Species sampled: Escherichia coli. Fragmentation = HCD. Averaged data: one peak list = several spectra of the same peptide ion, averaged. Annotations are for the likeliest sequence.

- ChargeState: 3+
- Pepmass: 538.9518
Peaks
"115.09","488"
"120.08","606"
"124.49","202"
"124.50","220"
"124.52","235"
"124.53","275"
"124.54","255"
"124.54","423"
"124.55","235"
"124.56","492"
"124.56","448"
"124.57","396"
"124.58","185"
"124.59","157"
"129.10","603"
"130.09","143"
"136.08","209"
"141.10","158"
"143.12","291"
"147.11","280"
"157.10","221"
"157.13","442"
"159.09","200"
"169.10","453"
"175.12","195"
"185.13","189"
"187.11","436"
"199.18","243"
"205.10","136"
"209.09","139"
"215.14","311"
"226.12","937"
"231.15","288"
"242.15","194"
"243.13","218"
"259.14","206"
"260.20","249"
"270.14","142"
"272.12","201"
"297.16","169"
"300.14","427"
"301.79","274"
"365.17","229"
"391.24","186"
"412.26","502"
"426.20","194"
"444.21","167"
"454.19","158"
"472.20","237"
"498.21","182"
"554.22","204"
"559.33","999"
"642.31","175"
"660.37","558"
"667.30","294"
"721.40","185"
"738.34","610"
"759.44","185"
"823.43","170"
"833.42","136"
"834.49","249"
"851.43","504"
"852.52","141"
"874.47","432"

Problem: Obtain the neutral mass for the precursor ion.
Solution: First m/z − 1.00728, then × 3: 1613.834 Da.

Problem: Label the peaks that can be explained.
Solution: 147.11 -> y1 +K, 260.20 -> y2 +L, 391.24 -> y3 +M, 559.33 -> y5 +PA, 660.37 -> y6 +T, 759.44 -> y7 +V, 874.47 -> y8 +D, 243.13 -> b2 +IE, 472.20 -> b5 +GDG, 642.31 -> b7 +IG, 129.10 -> y1-H2O, 130.09 -> y1-NH3, 454.19 -> b5-H2O, 215.14 -> a2, 444.21 -> a5, 270.14 -> internal TPA, 272.12 -> internal GVD, 300.14 -> internal PAM

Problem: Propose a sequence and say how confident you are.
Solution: {"IEGDGIGVDVTPAMLK": "very strong"}

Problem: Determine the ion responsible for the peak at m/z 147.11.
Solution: m/z 147.11: y1, the last residue (K), charge 1+.